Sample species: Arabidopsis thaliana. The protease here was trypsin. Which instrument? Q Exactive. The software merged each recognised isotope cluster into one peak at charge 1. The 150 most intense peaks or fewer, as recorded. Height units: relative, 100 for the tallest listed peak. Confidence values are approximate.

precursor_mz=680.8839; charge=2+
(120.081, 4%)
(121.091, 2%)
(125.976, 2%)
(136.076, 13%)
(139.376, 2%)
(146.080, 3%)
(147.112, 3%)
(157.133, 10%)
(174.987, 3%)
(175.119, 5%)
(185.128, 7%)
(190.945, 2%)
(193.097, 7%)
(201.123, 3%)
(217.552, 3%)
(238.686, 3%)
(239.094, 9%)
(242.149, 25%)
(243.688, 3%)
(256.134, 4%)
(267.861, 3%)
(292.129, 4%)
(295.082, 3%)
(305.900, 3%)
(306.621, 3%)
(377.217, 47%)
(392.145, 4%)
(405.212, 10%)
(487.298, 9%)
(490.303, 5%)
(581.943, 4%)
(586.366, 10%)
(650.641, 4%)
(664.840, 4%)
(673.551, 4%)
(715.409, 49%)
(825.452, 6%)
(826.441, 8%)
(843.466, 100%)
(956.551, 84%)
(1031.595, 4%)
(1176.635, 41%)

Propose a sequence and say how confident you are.
LAGYIQEVQLAR
Match probability: 99%

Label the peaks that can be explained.
843.466	y7
956.551	y8
715.409	y6
377.217	a4
1176.635	y10
242.149	b3
136.076	imm(Y)
405.212	b4
157.133	a2
586.366	y5
487.298	y4
826.441	y7-17
185.128	b2
825.452	y7-18
175.119	y1
292.129	int AGY

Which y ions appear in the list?
y1, y4, y5, y6, y7, y8 and y10.

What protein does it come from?
Trans-Golgi network-localized SYP41-interacting protein 1 (TNO1, F4I9A2), residues 841 to 852 (shared; other genes: 4).